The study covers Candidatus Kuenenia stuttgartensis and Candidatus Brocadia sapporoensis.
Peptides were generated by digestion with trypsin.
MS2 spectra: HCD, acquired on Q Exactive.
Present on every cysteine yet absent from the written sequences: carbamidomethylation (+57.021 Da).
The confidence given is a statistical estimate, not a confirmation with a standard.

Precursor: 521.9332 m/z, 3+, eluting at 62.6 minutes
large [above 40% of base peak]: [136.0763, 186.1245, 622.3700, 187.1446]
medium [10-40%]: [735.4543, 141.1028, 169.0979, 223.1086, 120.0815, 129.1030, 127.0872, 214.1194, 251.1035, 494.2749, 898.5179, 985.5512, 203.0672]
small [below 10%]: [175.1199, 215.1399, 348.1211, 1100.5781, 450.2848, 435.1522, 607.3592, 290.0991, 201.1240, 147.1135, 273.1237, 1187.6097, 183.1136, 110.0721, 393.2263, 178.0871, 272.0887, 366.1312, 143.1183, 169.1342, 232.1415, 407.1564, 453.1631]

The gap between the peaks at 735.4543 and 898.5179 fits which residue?
Difference 163.0636, in line with tyrosine (Y) (residue mass 163.0633).

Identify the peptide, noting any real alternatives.
NVYSDSYLTAFRK (confidence 99%)

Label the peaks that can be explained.
136.0763 is imm Y, 186.1245 is a2, 622.3700 is y5, 187.1446 is int(LT-CO), 735.4543 is y6, 223.1086 is int(YS-CO), 120.0815 is imm F, 129.1030 is y1-H2O, 214.1194 is b2, 251.1035 is int(YS), 898.5179 is y7, 985.5512 is y8, 203.0672 is int(SD), 215.1399 is int(LT), 348.1211 is int(YSD-H2O), 1100.5781 is y9, 450.2848 is y3, 290.0991 is int(SDS), 147.1135 is y1, 1187.6097 is y10, 272.0887 is int(SDS-H2O), 366.1312 is int(YSD), 453.1631 is int(YSDS)

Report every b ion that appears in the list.
b2.

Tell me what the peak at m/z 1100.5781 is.
The peak at m/z 1100.5781 is y9: the last 9 residues (DSYLTAFRK), charge 1+.